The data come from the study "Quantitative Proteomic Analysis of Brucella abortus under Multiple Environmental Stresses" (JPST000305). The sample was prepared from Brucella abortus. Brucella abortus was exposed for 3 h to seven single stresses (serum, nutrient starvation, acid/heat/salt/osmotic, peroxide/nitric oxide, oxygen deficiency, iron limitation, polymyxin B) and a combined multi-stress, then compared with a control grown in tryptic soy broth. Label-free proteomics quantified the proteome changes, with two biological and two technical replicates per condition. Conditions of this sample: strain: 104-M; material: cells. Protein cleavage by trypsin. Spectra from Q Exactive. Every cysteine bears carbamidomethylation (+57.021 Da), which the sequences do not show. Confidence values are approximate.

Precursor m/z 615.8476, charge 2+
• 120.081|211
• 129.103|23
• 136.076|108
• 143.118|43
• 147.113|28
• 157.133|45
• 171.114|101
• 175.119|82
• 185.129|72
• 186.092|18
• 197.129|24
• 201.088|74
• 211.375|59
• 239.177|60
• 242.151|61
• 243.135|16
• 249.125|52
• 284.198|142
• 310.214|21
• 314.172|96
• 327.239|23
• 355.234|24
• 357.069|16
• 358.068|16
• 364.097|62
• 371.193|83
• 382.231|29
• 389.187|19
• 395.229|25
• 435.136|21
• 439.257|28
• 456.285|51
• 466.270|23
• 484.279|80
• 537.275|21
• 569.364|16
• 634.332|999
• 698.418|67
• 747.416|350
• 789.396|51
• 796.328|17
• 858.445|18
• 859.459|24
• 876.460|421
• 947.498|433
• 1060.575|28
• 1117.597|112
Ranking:
1. LGLAELPYQAR, very high, 99%
Mods: none
Chemical formula: C56H91N15O16
Monoisotopic mass: 1229.6768 Da
Backbone bonds with an ion: 8 of 10
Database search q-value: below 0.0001
Protein match: Uncharacterized protein (BruAb1_1798, Q57B70)
Species: Brucella abortus
Observed mass: 1229.681 Da
Ions assigned:
imm Y: 136.076
a2: 143.118
int LA-28: 157.133
b2: 171.114
y1: 175.119
int LA: 185.129
int AE: 201.088
int GLA: 242.151
int EL: 243.135
b3: 284.198
int LAE: 314.172
a4: 327.239
b4: 355.234
int GLAE: 371.193
a5: 456.285
b5-18: 466.270
b5: 484.279
y4: 537.275
y5: 634.332
y6: 747.416
y7-18: 858.445
y7: 876.460
y8: 947.498
y9: 1060.575
y10: 1117.597